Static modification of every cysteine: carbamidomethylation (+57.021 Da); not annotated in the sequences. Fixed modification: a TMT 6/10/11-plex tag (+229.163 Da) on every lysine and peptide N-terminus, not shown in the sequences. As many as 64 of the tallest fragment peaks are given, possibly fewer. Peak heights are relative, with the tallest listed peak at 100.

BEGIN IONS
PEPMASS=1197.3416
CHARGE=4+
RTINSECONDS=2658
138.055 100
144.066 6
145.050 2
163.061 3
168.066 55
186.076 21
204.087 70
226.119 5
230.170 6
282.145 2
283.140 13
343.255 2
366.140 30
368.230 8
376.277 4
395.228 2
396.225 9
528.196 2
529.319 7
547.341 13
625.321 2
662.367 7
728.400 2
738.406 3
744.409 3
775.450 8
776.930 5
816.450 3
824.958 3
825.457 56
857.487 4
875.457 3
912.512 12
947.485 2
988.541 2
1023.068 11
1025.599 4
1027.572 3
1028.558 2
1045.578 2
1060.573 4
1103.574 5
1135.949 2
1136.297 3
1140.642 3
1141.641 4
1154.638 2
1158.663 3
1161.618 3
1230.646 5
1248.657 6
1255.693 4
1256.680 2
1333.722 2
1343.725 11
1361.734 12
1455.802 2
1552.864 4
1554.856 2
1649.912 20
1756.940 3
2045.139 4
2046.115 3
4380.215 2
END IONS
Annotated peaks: none made
Plausible peptides: not identified
Precursor neutral mass: 4785.337 Da

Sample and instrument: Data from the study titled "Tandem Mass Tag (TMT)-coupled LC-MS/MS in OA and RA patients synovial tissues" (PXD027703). The analysed material came from Homo sapiens. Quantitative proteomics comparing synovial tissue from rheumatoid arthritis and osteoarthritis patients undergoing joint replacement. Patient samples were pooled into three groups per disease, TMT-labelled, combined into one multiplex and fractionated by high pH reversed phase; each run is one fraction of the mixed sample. The proteins underwent trypsin digestion. Tandem mass spectra were obtained on Q Exactive by means of HCD fragmentation.